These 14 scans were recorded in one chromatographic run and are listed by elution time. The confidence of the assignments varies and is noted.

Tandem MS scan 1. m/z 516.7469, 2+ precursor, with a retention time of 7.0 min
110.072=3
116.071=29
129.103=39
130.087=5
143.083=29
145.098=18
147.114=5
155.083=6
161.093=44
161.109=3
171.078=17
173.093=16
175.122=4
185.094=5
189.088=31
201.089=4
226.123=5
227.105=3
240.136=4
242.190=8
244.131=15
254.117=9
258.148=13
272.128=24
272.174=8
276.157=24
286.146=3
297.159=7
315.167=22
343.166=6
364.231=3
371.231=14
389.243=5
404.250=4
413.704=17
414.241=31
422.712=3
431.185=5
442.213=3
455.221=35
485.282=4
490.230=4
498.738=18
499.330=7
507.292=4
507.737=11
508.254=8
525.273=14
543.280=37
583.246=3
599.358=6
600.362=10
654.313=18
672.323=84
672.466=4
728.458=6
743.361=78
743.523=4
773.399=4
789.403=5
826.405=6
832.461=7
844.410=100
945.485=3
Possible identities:
1. STTAEEVN(-17.03)AK [more likely than not]
2. STTAEEVAN(-17.03)K [less likely]
Two adjacent residues could be the other way round.
Fragment annotation, taking the likeliest candidate:
147.114  y(1)
315.167  y(3)
414.241  y(4)
543.280  y(5)
672.323  y(6)
743.361  y(7)
844.410  y(8)
422.712  y(8)(2+)
189.088  b(2)
129.103  y(1)-H2O
130.087  y(1)-NH3
297.159  y(3)-H2O
525.273  y(5)-H2O
654.313  y(6)-H2O
826.405  y(8)-H2O
413.704  y(8)-H2O(2+)
171.078  b(2)-H2O
272.128  b(3)-H2O
343.166  b(4)-H2O
161.093  a(2)
507.737  precursor-H2O(2+)
145.098  internal TA-CO
155.083  internal TA-H2O
173.093  internal TA
201.089  internal AE

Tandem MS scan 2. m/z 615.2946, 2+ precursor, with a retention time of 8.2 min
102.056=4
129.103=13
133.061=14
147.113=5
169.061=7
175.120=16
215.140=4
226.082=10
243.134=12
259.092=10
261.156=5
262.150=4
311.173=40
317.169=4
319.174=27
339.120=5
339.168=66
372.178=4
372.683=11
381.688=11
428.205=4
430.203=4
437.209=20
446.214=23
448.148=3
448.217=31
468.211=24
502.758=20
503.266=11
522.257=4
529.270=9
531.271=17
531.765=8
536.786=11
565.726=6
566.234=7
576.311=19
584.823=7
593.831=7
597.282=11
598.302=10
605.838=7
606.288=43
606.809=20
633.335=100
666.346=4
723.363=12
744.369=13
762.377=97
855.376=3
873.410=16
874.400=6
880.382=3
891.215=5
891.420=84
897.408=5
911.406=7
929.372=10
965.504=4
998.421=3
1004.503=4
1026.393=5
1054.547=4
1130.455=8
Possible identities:
1. AN(-17.03)GLEEGKEGSR [more likely than not]
Fragment annotation:
175.120  y(1)
262.150  y(2)
319.174  y(3)
448.217  y(4)
576.311  y(5)
633.335  y(6)
317.169  y(6)(2+)
762.377  y(7)
381.688  y(7)(2+)
891.420  y(8)
446.214  y(8)(2+)
1004.503  y(9)
502.758  y(9)(2+)
531.271  y(10)(2+)
169.061  b(2)
226.082  b(3)
339.168  b(4)
468.211  b(5)
911.406  b(9)
430.203  y(4)-H2O
744.369  y(7)-H2O
372.683  y(7)-H2O(2+)
873.410  y(8)-H2O
874.400  y(8)-NH3
437.209  y(8)-H2O(2+)
522.257  y(10)-H2O(2+)
311.173  a(4)
606.288  precursor-H2O(2+)
215.140  internal LE-CO
243.134  internal LE
259.092  internal EE
372.178  internal LEE
102.056  imm(E)

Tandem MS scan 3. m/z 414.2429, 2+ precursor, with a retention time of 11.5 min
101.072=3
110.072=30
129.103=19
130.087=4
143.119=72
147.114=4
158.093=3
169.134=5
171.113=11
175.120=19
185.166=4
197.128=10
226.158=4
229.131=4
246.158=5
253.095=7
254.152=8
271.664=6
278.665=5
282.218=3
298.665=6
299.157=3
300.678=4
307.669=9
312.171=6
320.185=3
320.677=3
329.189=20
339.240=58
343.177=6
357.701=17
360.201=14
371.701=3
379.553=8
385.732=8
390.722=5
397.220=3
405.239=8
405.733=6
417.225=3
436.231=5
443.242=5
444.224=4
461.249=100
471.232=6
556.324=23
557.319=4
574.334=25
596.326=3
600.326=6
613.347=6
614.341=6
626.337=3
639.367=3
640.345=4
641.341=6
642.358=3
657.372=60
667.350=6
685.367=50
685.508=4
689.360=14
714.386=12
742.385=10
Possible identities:
1. GIT(-18.01)LTNAR [highly likely]
Fragment annotation:
175.120  y(1)
246.158  y(2)
360.201  y(3)
461.249  y(4)
574.334  y(5)
657.372  y(6)
329.189  y(6)(2+)
385.732  y(7)(2+)
171.113  b(2)
254.152  b(3)
158.093  y(1)-NH3
229.131  y(2)-NH3
343.177  y(3)-NH3
443.242  y(4)-H2O
444.224  y(4)-NH3
556.324  y(5)-H2O
278.665  y(5)-H2O(2+)
639.367  y(6)-H2O
640.345  y(6)-NH3
320.185  y(6)-H2O(2+)
320.677  y(6)-NH3(2+)
143.119  a(2)
226.158  a(3)
405.239  precursor-H2O(2+)
405.733  precursor-NH3(2+)
169.134  internal IT(-18.01)-CO
197.128  internal IT(-18.01)

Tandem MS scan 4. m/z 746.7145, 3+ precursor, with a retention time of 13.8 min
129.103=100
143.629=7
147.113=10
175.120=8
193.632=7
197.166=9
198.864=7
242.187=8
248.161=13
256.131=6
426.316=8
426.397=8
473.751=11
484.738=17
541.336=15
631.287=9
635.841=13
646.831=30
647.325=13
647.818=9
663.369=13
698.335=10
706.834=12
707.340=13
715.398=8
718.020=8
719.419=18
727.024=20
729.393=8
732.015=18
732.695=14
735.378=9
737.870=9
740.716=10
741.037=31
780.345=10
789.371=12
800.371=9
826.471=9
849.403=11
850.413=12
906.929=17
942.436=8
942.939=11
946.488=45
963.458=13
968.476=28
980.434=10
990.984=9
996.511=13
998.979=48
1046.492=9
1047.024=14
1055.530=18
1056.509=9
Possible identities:
1. KLALDVADNKSDPGEATTAATK with a sodium ion in place of a proton (+21.982 Da); the site is not settled [about even]
Fragment annotation:
147.113  y(1)
248.161  y(2)
663.369  y(7)
946.488  y(10)
473.751  y(10)(2+)
706.834  y(14)(2+)
849.403  y(17)(2+)
963.458  y(19)(2+)
998.979  y(20)(2+)
1055.530  y(21)(2+)
242.187  b(2)
541.336  b(5)
826.471  b(8)
646.831  b(12)(2+)
129.103  y(1)-H2O
740.716  precursor-H2O(3+)
741.037  precursor-NH3(3+)
707.340  y(14)(2+) 13C

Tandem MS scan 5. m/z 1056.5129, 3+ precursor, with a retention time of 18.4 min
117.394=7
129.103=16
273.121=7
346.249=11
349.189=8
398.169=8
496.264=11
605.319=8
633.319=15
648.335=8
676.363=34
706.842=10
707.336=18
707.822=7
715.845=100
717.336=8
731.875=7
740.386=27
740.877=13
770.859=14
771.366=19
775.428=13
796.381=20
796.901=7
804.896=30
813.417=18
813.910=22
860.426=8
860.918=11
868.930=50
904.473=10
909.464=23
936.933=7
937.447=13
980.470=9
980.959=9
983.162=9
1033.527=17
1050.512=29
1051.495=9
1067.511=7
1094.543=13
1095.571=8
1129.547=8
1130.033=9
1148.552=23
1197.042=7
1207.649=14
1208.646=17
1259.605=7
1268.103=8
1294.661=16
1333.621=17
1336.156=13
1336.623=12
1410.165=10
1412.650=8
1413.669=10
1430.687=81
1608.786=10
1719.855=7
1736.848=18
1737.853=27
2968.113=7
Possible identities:
1. YGKFHYLGQLSGQEQPGQDEEVSQDKAK picked at isotope +1 [highly likely]
Fragment annotation:
346.249  y(3)
676.363  y(6)
775.428  y(7)
904.473  y(8)
1033.527  y(9)
1148.552  y(10)
1333.621  y(12)
1430.687  y(13)
715.845  y(13)(2+)
936.933  y(17)(2+)
980.470  y(18)(2+)
1129.547  y(21)(2+)
1336.156  y(24)(2+)
349.189  b(3)
496.264  b(4)
633.319  b(5)
796.381  b(6)
909.464  b(7)
1094.543  b(9)
1207.649  b(10)
1294.661  b(11)
740.386  b(13)(2+)
1608.786  b(14)
804.896  b(14)(2+)
1736.848  b(15)
868.930  b(15)(2+)
1067.511  b(19)(2+)
129.103  y(1)-H2O
1259.605  y(11)-NH3
1412.650  y(13)-H2O
1413.669  y(13)-NH3
706.842  y(13)-H2O(2+)
707.336  y(13)-NH3(2+)
770.859  y(14)-H2O(2+)
771.366  y(14)-NH3(2+)
731.875  b(13)-NH3(2+)
1719.855  b(15)-NH3
860.426  b(15)-NH3(2+)
937.447  b(17)-NH3(2+)
605.319  a(5)
1050.512  precursor-NH3(3+)
273.121  internal SGQ
398.169  internal PGQD
1208.646  b(10) 13C
1737.853  b(15) 13C

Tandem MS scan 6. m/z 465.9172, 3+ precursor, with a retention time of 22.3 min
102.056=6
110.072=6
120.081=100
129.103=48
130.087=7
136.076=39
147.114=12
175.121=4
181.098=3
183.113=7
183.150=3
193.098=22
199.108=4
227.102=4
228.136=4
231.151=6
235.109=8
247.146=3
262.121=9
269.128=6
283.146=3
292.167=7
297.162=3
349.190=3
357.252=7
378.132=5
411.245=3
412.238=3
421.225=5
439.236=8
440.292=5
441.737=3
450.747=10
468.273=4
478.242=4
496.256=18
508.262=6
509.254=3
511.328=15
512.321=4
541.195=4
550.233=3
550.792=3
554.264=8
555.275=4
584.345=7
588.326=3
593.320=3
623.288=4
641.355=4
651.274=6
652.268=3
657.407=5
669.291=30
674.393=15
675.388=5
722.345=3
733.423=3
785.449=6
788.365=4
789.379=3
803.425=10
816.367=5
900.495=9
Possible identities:
1. GYKFPEYAT(-18.01)PIK [highly likely]
Fragment annotation:
147.114  y(1)
357.252  y(3)
440.292  y(4)
511.328  y(5)
674.393  y(6)
803.425  y(7)
900.495  y(8)
450.747  y(8)(2+)
588.326  y(10)(2+)
349.190  b(3)
496.256  b(4)
593.320  b(5)
297.162  b(5)(2+)
722.345  b(6)
129.103  y(1)-H2O
130.087  y(1)-NH3
441.737  y(8)-H2O(2+)
478.242  b(4)-H2O
193.098  a(2)
181.098  internal T(-18.01)P
199.108  internal PE-CO
227.102  internal PE
235.109  internal YA
292.167  internal YK
439.236  internal YKF
102.056  imm(E)
120.081  imm(F)
136.076  imm(Y)

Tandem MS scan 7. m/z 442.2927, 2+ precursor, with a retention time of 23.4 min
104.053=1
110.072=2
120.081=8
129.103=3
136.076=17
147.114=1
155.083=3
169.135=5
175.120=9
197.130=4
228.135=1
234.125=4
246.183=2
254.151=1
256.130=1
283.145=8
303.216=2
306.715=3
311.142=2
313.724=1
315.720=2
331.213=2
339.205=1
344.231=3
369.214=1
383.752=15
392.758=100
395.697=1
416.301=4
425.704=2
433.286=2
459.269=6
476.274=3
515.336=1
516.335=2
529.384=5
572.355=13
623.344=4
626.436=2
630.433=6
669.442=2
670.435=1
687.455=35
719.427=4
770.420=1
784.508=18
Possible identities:
1. VPGTLLKR [almost certain]
Fragment annotation:
175.120  y(1)
303.216  y(2)
416.301  y(3)
529.384  y(4)
630.433  y(5)
315.720  y(5)(2+)
687.455  y(6)
344.231  y(6)(2+)
784.508  y(7)
392.758  y(7)(2+)
197.130  b(2)
254.151  b(3)
306.715  y(5)-H2O(2+)
669.442  y(6)-H2O
670.435  y(6)-NH3
383.752  y(7)-H2O(2+)
169.135  a(2)
433.286  precursor-H2O(2+)
155.083  internal PG
256.130  internal PGT
369.214  internal PGTL

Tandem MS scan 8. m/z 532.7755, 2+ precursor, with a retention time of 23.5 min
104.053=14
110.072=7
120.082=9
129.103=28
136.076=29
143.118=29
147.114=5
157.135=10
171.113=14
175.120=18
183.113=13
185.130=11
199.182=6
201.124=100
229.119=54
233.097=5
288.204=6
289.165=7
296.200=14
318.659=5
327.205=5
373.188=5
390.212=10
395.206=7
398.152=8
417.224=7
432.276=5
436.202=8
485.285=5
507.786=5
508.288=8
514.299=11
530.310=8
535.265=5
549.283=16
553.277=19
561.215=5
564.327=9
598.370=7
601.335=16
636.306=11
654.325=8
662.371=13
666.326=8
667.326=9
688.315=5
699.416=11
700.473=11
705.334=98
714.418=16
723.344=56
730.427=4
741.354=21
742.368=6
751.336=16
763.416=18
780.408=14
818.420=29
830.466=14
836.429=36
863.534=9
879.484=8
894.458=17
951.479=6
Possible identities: no peptide assigned

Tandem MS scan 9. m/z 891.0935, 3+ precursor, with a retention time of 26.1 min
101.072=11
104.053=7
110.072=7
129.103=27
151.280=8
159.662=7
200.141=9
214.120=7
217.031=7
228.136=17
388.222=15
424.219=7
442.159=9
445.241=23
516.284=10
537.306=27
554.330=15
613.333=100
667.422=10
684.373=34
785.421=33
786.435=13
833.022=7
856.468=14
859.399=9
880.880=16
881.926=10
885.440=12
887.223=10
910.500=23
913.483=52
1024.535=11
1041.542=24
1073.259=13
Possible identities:
1. QVVNLLGGEPDDNMM(+15.99)QGATAPAGPSGK picked at isotope +1 [about even]
2. QVVNLLGGEPDDNM(+15.99)MQGATAPAGPSGK picked at isotope +1 [about even]
The site of the modification is ambiguous.
Fragment annotation, taking the likeliest candidate:
388.222  y(4)
445.241  y(5)
516.284  y(6)
613.333  y(7)
684.373  y(8)
785.421  y(9)
856.468  y(10)
913.483  y(11)
1041.542  y(12)
880.880  y(18)(2+)
228.136  b(2)
554.330  b(5)
667.422  b(6)
910.500  b(9)
129.103  y(1)-H2O
214.120  y(5)-H2O(2+)
424.219  b(4)-NH3
537.306  b(5)-NH3
101.072  a(1)
200.141  a(2)
442.159  internal PDDN
104.053  imm(M)

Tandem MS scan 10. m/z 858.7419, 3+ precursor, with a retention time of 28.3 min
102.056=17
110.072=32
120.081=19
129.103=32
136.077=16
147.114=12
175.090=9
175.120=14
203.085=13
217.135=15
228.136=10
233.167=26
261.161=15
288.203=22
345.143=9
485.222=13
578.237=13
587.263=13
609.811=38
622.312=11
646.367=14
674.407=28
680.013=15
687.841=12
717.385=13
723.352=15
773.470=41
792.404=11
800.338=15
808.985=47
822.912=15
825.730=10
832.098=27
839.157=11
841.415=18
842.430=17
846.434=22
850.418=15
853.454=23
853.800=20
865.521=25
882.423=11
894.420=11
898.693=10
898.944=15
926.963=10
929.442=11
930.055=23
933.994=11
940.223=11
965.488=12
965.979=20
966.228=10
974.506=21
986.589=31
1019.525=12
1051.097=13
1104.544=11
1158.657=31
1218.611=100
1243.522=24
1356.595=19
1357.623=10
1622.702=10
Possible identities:
1. M(+15.99)VHTPW(+31.99)NEEAIPFQEAAEIGTR [less likely]
2. MVH(+15.99)TPW(+31.99)NEEAIPFQEAAEIGTR [less likely]
The site of the modification is ambiguous.
Fragment annotation, taking the likeliest candidate:
175.120  y(1)
717.385  y(7)
846.434  y(8)
974.506  y(9)
1218.611  y(11)
609.811  y(11)(2+)
485.222  b(4)
800.338  b(6)
1243.522  b(10)
1356.595  b(11)
1104.544  y(10)-NH3
102.056  imm(E)
110.072  imm(H)
120.081  imm(F)

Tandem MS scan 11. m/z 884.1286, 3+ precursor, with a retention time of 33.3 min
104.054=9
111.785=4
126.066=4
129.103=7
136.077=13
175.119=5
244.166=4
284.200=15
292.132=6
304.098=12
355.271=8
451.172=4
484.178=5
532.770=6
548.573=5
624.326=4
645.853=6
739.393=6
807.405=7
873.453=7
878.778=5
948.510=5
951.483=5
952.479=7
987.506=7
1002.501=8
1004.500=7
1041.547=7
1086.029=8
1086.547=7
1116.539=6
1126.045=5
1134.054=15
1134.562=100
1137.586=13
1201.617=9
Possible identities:
1. LGLVPYGEIRDLQEDSPTLTYN(+0.98)R [more likely than not]
Fragment annotation:
175.119  y(1)
952.479  y(8)
1004.500  y(17)(2+)
1086.029  y(18)(2+)
1134.562  y(19)(2+)
284.200  b(3)
1126.045  y(19)-NH3(2+)
136.077  imm(Y)

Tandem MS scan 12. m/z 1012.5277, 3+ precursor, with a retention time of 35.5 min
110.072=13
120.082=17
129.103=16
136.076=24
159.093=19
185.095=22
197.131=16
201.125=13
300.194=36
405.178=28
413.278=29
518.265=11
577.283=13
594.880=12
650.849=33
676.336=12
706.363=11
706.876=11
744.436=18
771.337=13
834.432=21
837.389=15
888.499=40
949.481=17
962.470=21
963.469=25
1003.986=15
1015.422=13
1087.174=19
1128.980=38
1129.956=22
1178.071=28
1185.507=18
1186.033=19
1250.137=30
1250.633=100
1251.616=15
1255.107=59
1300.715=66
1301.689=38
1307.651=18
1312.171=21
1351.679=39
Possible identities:
1. TVVILPGPPFEMQPMFENHVRPELEK picked at isotope +1 [about even]
Fragment annotation:
1250.633  y(10)
1178.071  y(19)(2+)
1255.107  y(21)(2+)
201.125  b(2)
300.194  b(3)
413.278  b(4)
129.103  y(1)-H2O
1250.137  b(22)-H2O(2+)
110.072  imm(H)
120.082  imm(F)

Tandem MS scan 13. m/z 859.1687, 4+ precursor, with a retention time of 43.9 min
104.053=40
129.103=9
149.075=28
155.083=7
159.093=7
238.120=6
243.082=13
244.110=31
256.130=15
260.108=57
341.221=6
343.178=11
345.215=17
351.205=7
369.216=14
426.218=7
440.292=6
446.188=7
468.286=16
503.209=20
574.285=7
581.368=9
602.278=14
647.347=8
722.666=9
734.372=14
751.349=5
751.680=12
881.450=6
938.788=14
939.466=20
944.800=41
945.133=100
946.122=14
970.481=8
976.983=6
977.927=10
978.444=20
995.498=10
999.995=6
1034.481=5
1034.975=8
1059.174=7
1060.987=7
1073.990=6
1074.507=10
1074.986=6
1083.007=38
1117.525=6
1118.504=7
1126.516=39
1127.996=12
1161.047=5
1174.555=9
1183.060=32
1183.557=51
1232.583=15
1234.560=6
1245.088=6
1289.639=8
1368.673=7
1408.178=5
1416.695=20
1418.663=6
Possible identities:
1. MQWGVPGTLVLSPIYTSSAPDSLNFSSSGAPTK, carrying a potassium ion in place of a proton (+37.956 Da) at an undetermined site [about even]
Fragment annotation:
345.215  y(3)
647.347  y(7)
734.372  y(8)
881.450  y(9)
977.927  y(19)(2+)
1034.481  y(20)(2+)
1083.007  y(21)(2+)
1126.516  y(22)(2+)
1183.060  y(23)(2+)
1232.583  y(24)(2+)
1416.695  y(28)(2+)
260.108  b(2)
446.188  b(3)
503.209  b(4)
602.278  b(5)
970.481  b(9)
129.103  y(1)-H2O
1073.990  y(21)-H2O(2+)
1174.555  y(23)-NH3(2+)
1408.178  y(28)-NH3(2+)
243.082  b(2)-NH3
574.285  a(5)
155.083  internal PG
238.120  internal PGT-H2O
244.110  internal WG
256.130  internal PGT
343.178  internal WGV
369.216  internal PGTL
468.286  internal PGTLV
581.368  internal PGTLVL
104.053  imm(M)
159.093  imm(W)
1034.975  y(20)(2+) 13C
1183.557  y(23)(2+) 13C

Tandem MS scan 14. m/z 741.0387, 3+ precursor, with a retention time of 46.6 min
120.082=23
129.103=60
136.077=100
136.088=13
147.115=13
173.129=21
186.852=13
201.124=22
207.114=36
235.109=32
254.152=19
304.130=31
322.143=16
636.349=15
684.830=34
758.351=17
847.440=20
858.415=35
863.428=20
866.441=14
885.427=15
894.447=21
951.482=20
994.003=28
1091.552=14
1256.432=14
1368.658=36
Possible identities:
1. YASLATVFPDAADQLFEAAAK plus a sodium ion in place of a proton (+21.982 Da), site not determined [about even]
Fragment annotation:
147.115  y(1)
636.349  y(6)
1368.658  y(13)
684.830  y(13)(2+)
858.415  y(16)(2+)
994.003  y(19)(2+)
235.109  b(2)
322.143  b(3)
129.103  y(1)-H2O
201.124  y(2)-NH3
885.427  y(17)-NH3(2+)
304.130  b(3)-H2O
207.114  a(2)
120.082  imm(F)
136.077  imm(Y)

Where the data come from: Sample: Acididesulfobacillus acetoxydans. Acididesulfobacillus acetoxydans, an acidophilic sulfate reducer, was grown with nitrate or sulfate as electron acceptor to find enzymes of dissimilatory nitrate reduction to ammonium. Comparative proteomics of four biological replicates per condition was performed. Experimental condition: strain: DSM 29876; material: cells; medium: anoxic basal medium with glycerol and yeast extract; time: mid-exponential phase; treatment: nitrate as electron acceptor (20 mM nitrate). Cleavage enzyme: trypsin. Fragmentation: HCD; instrument: Orbitrap Exploris 480.